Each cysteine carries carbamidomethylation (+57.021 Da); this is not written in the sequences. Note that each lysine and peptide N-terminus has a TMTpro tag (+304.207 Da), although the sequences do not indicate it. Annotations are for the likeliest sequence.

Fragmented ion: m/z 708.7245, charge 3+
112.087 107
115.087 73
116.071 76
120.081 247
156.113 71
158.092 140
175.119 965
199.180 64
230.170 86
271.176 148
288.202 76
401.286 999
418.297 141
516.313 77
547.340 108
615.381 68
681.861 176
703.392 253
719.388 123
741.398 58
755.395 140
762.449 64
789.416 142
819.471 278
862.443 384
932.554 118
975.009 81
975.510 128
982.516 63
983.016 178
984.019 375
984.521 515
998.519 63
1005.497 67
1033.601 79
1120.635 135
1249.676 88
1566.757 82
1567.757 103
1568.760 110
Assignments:
175.119 → y1 +R
288.202 → y2 +L
401.286 → y3 +L
516.313 → y4 +D
615.381 → y5 +V
762.449 → y6 +F
819.471 → y7 +G
932.554 → y8 +L
1033.601 → y9 +T
1120.635 → y10 +S
1249.676 → y11 +E
703.392 → y12^2+ +R
789.416 → y14^2+ +GD
418.297 → b1 +L
547.340 → b2 +E
719.388 → b4 +GD
681.861 → b10^2+
755.395 → b11^2+ +F
862.443 → b13^2+ +VD
158.092 → y1-NH3
271.176 → y2-NH3
112.087 → imm R-NH3
120.081 → imm F
Peptide call: LEGDRESTLGFVDLLR
P(correct): 99%
Mods: only the fixed ones
Error: -1.4 ppm
Share of listed intensity explained: 70%
Bond coverage: 14 of 15
Source protein: Ribulose bisphosphate carboxylase large chain (rbcL, O03042)
Residues: 335-350
Species: Arabidopsis thaliana
Neutral mass: 2123.152 Da
Residues whose order the peaks leave open: G3-D4

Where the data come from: Sample: Arabidopsis thaliana. Experimental condition: material: seedlings; medium: MS solid medium. The digest was prepared with trypsin. Data were collected with HCD fragmentation on Q Exactive HF.